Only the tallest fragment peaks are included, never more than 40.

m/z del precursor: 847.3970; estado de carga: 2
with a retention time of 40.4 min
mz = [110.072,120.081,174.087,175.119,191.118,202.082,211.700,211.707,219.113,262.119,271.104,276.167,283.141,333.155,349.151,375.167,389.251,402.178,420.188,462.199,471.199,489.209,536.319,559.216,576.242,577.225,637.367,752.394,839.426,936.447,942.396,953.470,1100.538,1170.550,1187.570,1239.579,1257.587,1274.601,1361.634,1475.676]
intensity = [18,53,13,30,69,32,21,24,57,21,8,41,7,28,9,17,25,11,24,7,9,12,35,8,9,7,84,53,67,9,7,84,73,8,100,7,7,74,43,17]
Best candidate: AFNSSSFNSN[Deamidated]TFLTR [99%]
PTMs: deamidation on N10
Formula: C74H108N20O26
Calculated mass: 1692.7744 Da
Mass error: +3.0 ppm
Explained intensity: 89%
Protein match: Ran GTPase-activating protein 1 (RANGAP1, P46060)
Location: 501-515
Organism: Homo sapiens
Observed mass: 1692.779 Da
Order taken from the database: A1-F2
Peak labels:
imm F	120.081
NS-CO internal	174.087
y1+	175.119
a2+	191.118
NS internal	202.082
b2+	219.113
FN internal	262.119
y2+	276.167
b3+	333.155
FNS internal	349.151
y3+	389.251
b4-H2O+	402.178
b4+	420.188
b5-H2O+	489.209
y4+	536.319
b6-H2O+	576.242
b6-NH3+	577.225
y5+	637.367
y6+	752.394
y7+	839.426
y8-NH3+	936.447
b9+	942.396
y8+	953.470
y9+	1100.538
y10-NH3+	1170.550
y10+	1187.570
y11+	1274.601
y12+	1361.634
y13+	1475.676

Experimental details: Sample origin: Homo sapiens. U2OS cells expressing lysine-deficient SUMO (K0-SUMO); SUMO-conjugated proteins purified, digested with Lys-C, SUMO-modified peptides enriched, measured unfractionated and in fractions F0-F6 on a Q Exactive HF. The sample: strain: U2OS; material: cells; extract: SUMO-modified peptides enriched; method: Q Exactive HF, fractionated; fraction: fraction 5. Dissociation method: HCD.